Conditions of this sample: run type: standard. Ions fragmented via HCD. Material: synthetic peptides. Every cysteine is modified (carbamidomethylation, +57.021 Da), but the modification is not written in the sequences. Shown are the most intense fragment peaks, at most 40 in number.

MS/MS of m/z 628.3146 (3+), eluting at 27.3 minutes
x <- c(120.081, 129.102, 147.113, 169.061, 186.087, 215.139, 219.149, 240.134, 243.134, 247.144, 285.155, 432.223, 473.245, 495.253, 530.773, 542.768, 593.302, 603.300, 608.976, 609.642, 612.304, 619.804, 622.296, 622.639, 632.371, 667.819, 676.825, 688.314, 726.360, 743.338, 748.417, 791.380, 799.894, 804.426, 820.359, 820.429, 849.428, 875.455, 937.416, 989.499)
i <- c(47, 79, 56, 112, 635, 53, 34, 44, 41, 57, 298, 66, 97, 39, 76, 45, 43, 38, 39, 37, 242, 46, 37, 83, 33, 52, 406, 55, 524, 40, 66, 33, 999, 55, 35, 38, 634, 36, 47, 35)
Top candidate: GQVFVEYANAGDSKAAQK (almost certain, 99%)
Mods: none; Elemental formula: C82H127N23O28; Theoretical neutral mass: 1881.9221 Da; Error: -0.1 ppm; Backbone bonds with an ion: 11 of 17; Observed mass: 1881.922 Da; Order taken from the database: G1-Q2, G11-D12, S13-Q17
Annotated peaks: 120.08 [immonium F], 129.10 [y1-H2O], 147.11 [y1], 169.06 [b2-NH3], 186.09 [b2], 219.15 [internal-VF-CO], 247.14 [internal-VF], 285.16 [b3], 432.22 [b4], 495.25 [y10^2], 530.77 [y11^2], 603.30 [y12-H2O^2], 612.30 [y12^2], 622.64 [prec-NH3^3], 632.37 [y6], 667.82 [y13-H2O^2], 676.83 [y13^2], 726.36 [y14^2], 791.38 [y15-NH3^2], 799.89 [y15^2], 804.43 [y8], 849.43 [y16^2], 875.46 [y9], 989.50 [y10]